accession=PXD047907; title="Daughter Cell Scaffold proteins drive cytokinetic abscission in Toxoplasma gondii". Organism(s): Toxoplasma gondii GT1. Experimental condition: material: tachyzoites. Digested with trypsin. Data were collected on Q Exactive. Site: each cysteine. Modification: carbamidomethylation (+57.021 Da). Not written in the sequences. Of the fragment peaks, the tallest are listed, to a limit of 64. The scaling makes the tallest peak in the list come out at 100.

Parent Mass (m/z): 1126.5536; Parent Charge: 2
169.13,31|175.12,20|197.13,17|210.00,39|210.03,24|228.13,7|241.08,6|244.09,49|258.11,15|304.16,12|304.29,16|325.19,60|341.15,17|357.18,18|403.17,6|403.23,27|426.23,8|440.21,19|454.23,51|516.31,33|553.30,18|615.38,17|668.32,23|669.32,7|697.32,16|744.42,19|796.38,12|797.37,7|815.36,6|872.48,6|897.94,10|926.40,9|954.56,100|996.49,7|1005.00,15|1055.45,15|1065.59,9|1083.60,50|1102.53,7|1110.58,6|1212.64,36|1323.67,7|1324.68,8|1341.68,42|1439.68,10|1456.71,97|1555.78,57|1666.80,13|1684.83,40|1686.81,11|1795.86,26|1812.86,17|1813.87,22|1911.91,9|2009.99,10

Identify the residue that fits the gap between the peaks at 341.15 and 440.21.
It works out to 99.06, which fits valine (V) (residue mass 99.07).

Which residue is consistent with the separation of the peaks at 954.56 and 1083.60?
Gap 129.04: glutamate (E), residue mass 129.04.

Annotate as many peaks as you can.
y1 at 175.12, y2 at 304.16, y3 at 403.23, y4 at 516.31, y5 at 615.38, y6 at 744.42, y8 at 954.56, y9 at 1083.60, y10 at 1212.64, y11 at 1341.68, y12 at 1456.71, y13 at 1555.78, y14 at 1684.83, y15 at 1812.86, y17^2 at 1005.00, b2 at 244.09, b3 at 341.15, b4 at 440.21, b6 at 697.32, b7 at 796.38, y9-H2O at 1065.59, y11-H2O at 1323.67, y11-NH3 at 1324.68, y12-NH3 at 1439.68, y14-H2O at 1666.80, y15-NH3 at 1795.86, y15-H2O^2 at 897.94, y17-NH3^2 at 996.49, a6 at 669.32, internal PV-CO at 169.13, internal PV at 197.13, internal VQ at 228.13, internal QE at 258.11, internal QPV at 325.19, internal VQE at 357.18, internal PVQE at 454.23, internal PVQEV at 553.30, internal PVQEVD at 668.32, y15 iso1 at 1813.87

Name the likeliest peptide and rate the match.
DQPVQEVDEEEPIEVIVER
Confidence in the match: 0.99
Close rivals: none close

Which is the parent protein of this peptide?
Putative zinc finger (C-x8-C-x5-C-x3-H)-2 (TGGT1_236840, A0A125YGX1), residues 202 to 220.